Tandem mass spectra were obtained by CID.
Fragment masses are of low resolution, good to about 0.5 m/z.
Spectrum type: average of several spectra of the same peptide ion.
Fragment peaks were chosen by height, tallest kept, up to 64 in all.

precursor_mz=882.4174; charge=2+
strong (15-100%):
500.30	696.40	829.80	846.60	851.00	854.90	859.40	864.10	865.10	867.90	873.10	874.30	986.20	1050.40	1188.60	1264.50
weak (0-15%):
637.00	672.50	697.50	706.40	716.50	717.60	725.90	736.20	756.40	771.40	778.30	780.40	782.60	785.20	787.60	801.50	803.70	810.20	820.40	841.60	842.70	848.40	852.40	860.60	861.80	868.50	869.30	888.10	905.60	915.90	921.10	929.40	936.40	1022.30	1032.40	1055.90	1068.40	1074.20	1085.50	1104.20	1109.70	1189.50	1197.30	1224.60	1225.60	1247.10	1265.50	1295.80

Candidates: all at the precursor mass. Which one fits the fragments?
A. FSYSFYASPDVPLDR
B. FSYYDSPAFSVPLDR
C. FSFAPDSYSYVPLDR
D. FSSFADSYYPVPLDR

Option D. Ion matches (b and y): 3 for A, 3 for B, 2 for C and 10 for D.

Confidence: 99%
Explained peaks:
- y4, 500.30
- y6, 696.40
- y6 isotope, 697.50
- y7, 859.40
- y7 isotope, 860.60
- p-H2O^2, 873.10
- b9-H2O, 1050.40
- b9, 1068.40
- y10, 1224.60
- y10 isotope, 1225.60
- b11, 1264.50
- b11 isotope, 1265.50